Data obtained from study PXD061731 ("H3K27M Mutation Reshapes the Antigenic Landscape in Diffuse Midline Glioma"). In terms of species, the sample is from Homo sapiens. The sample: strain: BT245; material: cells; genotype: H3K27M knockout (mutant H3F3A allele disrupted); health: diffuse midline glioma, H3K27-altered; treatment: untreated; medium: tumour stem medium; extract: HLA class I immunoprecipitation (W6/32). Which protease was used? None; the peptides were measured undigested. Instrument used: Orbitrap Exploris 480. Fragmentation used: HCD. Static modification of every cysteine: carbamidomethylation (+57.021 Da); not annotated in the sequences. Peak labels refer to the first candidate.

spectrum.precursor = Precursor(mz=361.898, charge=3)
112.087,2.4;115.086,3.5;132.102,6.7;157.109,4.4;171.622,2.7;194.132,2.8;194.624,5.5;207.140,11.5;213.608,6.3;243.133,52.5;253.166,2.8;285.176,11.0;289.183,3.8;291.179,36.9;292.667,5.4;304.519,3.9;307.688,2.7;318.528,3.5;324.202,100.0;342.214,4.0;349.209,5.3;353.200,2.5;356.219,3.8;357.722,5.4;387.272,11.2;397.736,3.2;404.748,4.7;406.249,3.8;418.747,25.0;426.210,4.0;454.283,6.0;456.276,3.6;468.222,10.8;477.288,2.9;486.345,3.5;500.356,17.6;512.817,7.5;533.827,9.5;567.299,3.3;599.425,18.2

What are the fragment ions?
y1: 132.102
y3: 387.272
y4: 500.356
y5: 599.425
b2^2+: 157.109
b4^2+: 243.133
b5^2+: 292.667
b6^2+: 349.209
b5-NH3: 567.299
b7-NH3^2+: 418.747
precursor-NH3^3+: 356.219
imm R-NH3: 112.087

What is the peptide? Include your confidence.
RRGDVLRVL
How sure: very high
Alternative assignments: nothing close

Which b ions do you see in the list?
b2, b4, b5 and b6.

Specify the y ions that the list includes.
y1, y3, y4 and y5.

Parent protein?
Embryonal Fyn-associated substrate (EFS, O43281), residues 27 to 35.

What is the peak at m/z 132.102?
Identity of m/z 132.102: y1 - the last residue (L), charge 1+.